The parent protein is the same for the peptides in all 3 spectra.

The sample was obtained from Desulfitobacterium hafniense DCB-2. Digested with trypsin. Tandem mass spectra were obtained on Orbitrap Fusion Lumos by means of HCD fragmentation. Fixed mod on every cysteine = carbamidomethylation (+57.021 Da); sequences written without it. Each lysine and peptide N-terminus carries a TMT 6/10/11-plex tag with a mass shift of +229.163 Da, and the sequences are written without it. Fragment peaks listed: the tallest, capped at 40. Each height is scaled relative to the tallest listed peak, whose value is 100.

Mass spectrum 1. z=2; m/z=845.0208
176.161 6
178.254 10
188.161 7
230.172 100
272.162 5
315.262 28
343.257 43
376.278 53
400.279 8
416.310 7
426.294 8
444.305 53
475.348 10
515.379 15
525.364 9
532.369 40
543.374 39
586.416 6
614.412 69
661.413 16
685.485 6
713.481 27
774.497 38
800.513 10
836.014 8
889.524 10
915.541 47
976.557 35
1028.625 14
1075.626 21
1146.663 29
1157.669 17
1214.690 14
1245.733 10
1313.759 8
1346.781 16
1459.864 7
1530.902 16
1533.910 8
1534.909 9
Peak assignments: y1 +K at 376.278; y2 +V at 475.348; y3 +G at 532.369; y4 +E at 661.413; y5 +L at 774.497; y6 +D at 889.524; y7 +S at 976.557; y8 +V at 1075.626; y9 +A at 1146.663; y10 +V at 1245.733; y11 +T at 1346.781; b1 +L at 343.257; b2 +T at 444.305; b3 +V at 543.374; b4 +A at 614.412; b5 +V at 713.481; b6 +S at 800.513; b7 +D at 915.541; b8 +L at 1028.625; b9 +E at 1157.669; b10 +G at 1214.690; b11 +V at 1313.759; b2-H2O at 426.294; b3-H2O at 525.364; a1 at 315.262; a2 at 416.310; a3 at 515.379; a4 at 586.416; a5 at 685.485; p-H2O++ at 836.014; internal TVA at 272.162; cleaved tag at 230.172
Top hit: LTVAVSDLEGVK 0.99

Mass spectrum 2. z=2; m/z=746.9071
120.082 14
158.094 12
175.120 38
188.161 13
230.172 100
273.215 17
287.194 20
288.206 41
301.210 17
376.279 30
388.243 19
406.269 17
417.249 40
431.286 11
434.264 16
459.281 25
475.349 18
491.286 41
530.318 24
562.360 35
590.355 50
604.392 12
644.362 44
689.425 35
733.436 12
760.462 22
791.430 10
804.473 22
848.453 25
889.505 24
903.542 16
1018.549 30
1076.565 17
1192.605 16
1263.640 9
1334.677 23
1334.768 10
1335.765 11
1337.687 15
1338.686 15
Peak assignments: y1 +R at 175.120; y2 +L at 288.206; y3 +E at 417.249; y11 at 1192.605; b1 +A at 301.210; b2 +S at 388.243; b3 +A at 459.281; b4 +A at 530.318; b5 +N at 644.362; b6 +F at 791.430; b7 +G at 848.453; b9 +LD at 1076.565; y1-NH3 at 158.094; a1 at 273.215; a3 at 431.286; imm(F) at 120.082; cleaved tag at 230.172
Top hit: ASAANFGLDELR 0.99
Likely interfering peptide: GFGVVAEEVK (2+, m/z 746.95): y1 at 376.279; b2 at 434.264; y2 at 475.349; b3 at 491.286; b4 at 590.355; y3 at 604.392; b5 at 689.425; y4 at 733.436; b6 at 760.462; y5 at 804.473; b7 at 889.505; y6 at 903.542; b8 at 1018.549

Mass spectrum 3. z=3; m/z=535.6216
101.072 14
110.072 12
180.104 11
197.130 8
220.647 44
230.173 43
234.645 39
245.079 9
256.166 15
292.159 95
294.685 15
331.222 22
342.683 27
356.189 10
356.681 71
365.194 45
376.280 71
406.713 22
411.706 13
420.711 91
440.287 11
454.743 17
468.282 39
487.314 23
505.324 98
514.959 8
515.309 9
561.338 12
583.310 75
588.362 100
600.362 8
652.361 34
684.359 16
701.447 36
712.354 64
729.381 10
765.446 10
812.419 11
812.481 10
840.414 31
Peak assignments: y1 +K at 376.280; y2 +E at 505.324; y3 +M(+15.99) at 652.361; y4 +L at 765.446; b1 +T at 331.222; b2 +H at 468.282; b2++ at 234.645; b3 +D at 583.310; b3++ at 292.159; b4 +E at 712.354; b4++ at 356.681; b5 +Q at 840.414; b5++ at 420.711; y2-H2O at 487.314; y3-CH4SO at 588.362; y4-CH4SO at 701.447; b5-H2O++ at 411.706; a2 at 440.287; a4 at 684.359; a5 at 812.419; internal DE at 245.079; imm(Q) at 101.072; imm(H) at 110.072; cleaved tag at 230.173
Top hit: THDEQLM(+15.99)EK 0.99

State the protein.
Peptidase U32 (Dhaf_0229, B8G0M8).

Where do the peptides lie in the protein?
ASAANFGLDELR (46-57), THDEQLMEK (406-414), LTVAVSDLEGVK (576-587).

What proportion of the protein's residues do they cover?
Sequence coverage: 33/872 residues, 4%.